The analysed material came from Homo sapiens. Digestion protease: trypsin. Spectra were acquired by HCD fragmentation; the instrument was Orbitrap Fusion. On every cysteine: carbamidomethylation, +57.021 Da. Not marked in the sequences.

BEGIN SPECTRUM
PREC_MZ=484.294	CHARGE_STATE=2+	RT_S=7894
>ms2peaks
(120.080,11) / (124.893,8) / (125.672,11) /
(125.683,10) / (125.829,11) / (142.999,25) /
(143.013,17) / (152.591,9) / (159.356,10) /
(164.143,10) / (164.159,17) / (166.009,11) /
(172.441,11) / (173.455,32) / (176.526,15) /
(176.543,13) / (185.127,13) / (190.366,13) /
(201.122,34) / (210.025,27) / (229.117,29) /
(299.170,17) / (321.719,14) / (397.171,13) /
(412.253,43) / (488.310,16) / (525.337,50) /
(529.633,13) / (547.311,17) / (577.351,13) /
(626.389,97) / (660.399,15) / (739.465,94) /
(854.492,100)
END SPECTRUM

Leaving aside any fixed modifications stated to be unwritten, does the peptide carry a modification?
Yes. Present: a heavy SILAC label on R8.

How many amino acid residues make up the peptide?
8 residues.

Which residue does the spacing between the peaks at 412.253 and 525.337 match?
Gap 113.084: leucine or isoleucine (L/I), residue mass 113.084.

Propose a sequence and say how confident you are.
1) IDLTLLNR(+10) [almost certain]

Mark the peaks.
185.127 y1
201.122 a2
229.117 b2
299.170 y2
412.253 y3
525.337 y4
626.389 y5
739.465 y6
854.492 y7

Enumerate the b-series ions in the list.
b2.

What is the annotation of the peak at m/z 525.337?
m/z 525.337 is labelled y4, which refers to the last 4 residues (LLNR), charge 1+.

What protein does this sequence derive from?
Pre-mRNA-processing-splicing factor 8 (PRPF8, Q6P2Q9), residues 988 to 995.